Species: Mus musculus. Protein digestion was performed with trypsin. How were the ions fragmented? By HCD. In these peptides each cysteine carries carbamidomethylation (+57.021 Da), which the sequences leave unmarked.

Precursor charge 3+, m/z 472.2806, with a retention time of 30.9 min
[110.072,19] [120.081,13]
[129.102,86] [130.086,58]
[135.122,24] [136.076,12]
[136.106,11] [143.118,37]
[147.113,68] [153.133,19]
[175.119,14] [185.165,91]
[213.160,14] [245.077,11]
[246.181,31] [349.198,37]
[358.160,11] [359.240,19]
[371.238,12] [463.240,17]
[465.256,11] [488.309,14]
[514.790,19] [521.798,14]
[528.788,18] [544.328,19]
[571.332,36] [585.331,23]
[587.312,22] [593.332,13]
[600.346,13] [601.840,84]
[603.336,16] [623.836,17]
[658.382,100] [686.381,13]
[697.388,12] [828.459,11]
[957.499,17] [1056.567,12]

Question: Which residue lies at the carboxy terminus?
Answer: That is lysine (K).

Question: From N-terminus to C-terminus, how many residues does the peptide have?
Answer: Peptide length = 12 residues.

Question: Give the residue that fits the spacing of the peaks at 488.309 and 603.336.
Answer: With a residue mass of 115.027, aspartate (D) matches the gap of 115.027.

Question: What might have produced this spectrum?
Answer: VIDRLSKDELVK (almost certain)

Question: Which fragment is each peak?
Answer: 129.102 is y1-H2O; 130.086 is y1-NH3; 147.113 is y1; 185.165 is a2; 213.160 is b2; 245.077 is DE internal; 246.181 is y2; 358.160 is DEL internal; 488.309 is y4; 528.788 is b9++; 544.328 is y9++; 585.331 is b10++; 593.332 is y10-NH3++; 601.840 is y10++; 603.336 is y5; 658.382 is y11++; 1056.567 is b9